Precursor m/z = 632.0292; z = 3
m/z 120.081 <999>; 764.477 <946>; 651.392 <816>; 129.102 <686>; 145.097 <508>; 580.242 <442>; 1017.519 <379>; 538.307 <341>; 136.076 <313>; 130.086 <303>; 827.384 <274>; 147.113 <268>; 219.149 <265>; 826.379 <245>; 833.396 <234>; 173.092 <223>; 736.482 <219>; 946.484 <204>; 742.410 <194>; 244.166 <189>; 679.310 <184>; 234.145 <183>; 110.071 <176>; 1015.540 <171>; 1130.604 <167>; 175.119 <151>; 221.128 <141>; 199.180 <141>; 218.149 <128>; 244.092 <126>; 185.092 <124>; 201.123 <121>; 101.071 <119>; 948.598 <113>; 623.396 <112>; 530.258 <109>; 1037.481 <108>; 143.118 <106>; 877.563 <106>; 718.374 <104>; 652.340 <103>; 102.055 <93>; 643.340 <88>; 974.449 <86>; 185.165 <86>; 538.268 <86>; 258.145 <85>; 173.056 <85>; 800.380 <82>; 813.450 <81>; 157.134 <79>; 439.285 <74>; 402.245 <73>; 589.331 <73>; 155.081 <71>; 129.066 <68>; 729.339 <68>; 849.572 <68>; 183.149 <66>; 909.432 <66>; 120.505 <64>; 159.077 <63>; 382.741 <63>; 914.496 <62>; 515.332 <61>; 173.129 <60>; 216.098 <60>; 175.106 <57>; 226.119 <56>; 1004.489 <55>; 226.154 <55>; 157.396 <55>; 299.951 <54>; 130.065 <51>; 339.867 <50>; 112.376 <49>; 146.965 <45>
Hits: unassigned

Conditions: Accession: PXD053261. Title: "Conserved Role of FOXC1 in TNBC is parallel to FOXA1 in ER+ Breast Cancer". Sample source (organism): Homo sapiens. The sample: strain: Hs578t; material: cells (chromatin lysate); health: triple-negative breast cancer; medium: DMEM/F-12 with 10% FBS; treatment: IgG control pull-down; extract: RIME immunoprecipitation, on-bead tryptic digest. Digestion was done with trypsin. Mass spectrometer Q Exactive HF, fragmentation HCD.